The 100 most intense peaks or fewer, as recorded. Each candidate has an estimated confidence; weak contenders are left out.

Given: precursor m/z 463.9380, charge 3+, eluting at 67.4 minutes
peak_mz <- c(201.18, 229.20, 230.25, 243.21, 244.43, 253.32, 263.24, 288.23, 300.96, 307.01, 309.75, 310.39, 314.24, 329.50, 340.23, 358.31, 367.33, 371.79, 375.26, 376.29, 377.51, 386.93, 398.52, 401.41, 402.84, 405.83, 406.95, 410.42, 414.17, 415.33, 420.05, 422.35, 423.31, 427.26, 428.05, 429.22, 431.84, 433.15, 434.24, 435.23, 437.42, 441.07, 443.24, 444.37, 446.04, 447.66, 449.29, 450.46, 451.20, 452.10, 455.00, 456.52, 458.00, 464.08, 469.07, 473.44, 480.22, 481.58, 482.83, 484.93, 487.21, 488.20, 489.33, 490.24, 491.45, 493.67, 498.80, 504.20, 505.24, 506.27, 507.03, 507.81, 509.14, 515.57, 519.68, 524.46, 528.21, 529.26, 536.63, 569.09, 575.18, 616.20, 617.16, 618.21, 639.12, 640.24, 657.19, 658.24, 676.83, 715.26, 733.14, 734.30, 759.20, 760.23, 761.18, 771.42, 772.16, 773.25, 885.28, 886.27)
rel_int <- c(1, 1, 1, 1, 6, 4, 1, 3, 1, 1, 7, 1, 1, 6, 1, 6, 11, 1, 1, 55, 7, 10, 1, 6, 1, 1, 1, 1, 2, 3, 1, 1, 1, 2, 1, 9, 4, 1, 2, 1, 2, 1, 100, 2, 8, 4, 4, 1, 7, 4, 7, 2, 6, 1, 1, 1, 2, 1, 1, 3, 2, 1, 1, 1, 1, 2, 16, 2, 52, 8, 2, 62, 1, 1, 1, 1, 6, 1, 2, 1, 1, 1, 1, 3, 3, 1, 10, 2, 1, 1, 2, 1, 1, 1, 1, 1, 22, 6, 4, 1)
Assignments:
376.29,y1+ +K(tmt)
505.24,y2+ +E
618.21,y3+ +L
309.75,y3++
367.33,y4++ +D
431.84,y5++ +E
415.33,b2+ +(tmt)-GQ
528.21,b3+ +L
657.19,b4+ +E
772.16,b5+ +D
386.93,b5++
885.28,b6+ +L
443.24,b6++
507.81,b7++ +E
487.21,y2-H2O+
498.80,b7-H2O++
458.00,precursor-H2O+++
488.20,y2-H2O+ 13C
506.27,y2+ 13C
529.26,b3+ 13C
658.24,b4+ 13C
773.25,b5+ 13C
886.27,b6+ 13C
Sequences that fit:
- (tmt)-GQLEDLEK(tmt) [confident]
Mods: a TMT 6/10/11-plex tag on the N-terminus and a TMT 6/10/11-plex tag on K8
Molecular formula: C55[13C]8H106N12[15N]2O20
Intensity explained: 72%
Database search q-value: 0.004
Observed mass: 1388.792 Da

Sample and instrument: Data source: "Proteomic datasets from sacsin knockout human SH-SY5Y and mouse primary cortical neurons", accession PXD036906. The sample under study is from Mus musculus. Digest: trypsin. MS2 fragmentation method: CID. Fragments were measured at unit resolution, so match them within 0.5 m/z.